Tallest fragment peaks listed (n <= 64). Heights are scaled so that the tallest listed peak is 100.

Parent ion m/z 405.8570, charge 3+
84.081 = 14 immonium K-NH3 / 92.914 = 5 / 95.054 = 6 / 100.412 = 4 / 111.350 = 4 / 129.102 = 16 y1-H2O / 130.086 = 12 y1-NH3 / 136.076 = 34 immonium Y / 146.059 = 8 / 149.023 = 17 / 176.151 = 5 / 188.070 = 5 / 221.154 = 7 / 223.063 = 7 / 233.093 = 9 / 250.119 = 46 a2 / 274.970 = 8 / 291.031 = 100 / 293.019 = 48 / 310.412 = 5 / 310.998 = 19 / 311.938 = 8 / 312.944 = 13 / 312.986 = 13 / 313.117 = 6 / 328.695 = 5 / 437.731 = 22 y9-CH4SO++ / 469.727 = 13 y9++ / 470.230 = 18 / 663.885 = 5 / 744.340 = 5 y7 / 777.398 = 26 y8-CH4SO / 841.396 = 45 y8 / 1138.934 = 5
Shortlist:
1. NYPPGQHGM[+15.9949]AK (prob. 0.90)
Calculated mass: 1214.5502 Da
Share of listed intensity explained: 41%
Bond coverage: 3 of 10
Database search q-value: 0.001
Protein: Small ribosomal subunit protein uS4 (rpsD, A5FN16)
Location: 30-40
Protein's organism: Flavobacterium johnsoniae

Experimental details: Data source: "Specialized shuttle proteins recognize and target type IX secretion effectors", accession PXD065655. The sample derives from Flavobacterium johnsoniae. Recorded for this sample: strain: CJ1827 (streptomycin-resistant derivative of ATCC 17061); material: cell lysate; medium: Casitone Yeast Extract (CYE); extract: anti-GFP co-immunoprecipitation after DSSO cross-linking. Proteolytic enzyme: trypsin. Run on Q Exactive Plus. Charge deconvolution was applied to those fragments whose charge was readable.